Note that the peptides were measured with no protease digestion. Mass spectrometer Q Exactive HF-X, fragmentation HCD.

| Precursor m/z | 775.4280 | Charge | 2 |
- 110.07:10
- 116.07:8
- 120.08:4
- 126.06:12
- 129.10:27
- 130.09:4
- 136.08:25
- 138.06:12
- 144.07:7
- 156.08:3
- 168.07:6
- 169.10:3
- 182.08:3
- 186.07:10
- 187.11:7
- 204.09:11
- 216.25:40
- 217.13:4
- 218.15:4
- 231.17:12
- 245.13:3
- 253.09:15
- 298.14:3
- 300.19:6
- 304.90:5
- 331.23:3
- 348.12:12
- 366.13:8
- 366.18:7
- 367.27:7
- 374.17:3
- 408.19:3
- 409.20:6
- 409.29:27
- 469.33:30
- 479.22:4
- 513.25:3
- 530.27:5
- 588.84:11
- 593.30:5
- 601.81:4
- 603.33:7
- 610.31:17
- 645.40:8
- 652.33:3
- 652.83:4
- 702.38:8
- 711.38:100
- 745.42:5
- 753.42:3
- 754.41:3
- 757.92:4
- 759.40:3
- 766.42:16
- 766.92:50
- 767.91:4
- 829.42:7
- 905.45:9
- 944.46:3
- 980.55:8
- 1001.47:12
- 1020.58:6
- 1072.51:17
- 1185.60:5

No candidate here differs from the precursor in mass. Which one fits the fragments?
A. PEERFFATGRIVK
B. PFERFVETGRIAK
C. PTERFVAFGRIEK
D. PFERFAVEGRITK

The answer is B, PFERFVETGRIAK. Match counts for b and y ions: 2 for A, 11 for B, 1 for C and 6 for D.

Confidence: 99%
Fragment matches:
m/z 218.15: y2 +AK
m/z 331.23: y3 +I
m/z 645.40: y6 +TGR
m/z 1020.58: y9 +FVE
m/z 588.84: y10^2+ +R
m/z 245.13: b2 +PF
m/z 374.17: b3 +E
m/z 530.27: b4 +R
m/z 905.45: b7 +FVE
m/z 610.31: b10^2+ +TGR
m/z 702.38: b12^2+ +IA
m/z 129.10: y1-H2O
m/z 130.09: y1-NH3
m/z 469.33: y4-H2O
m/z 513.25: b4-NH3
m/z 601.81: b10-NH3^2+
m/z 217.13: a2
m/z 766.42: parent-H2O^2+
m/z 766.92: parent-NH3^2+
m/z 120.08: F immonium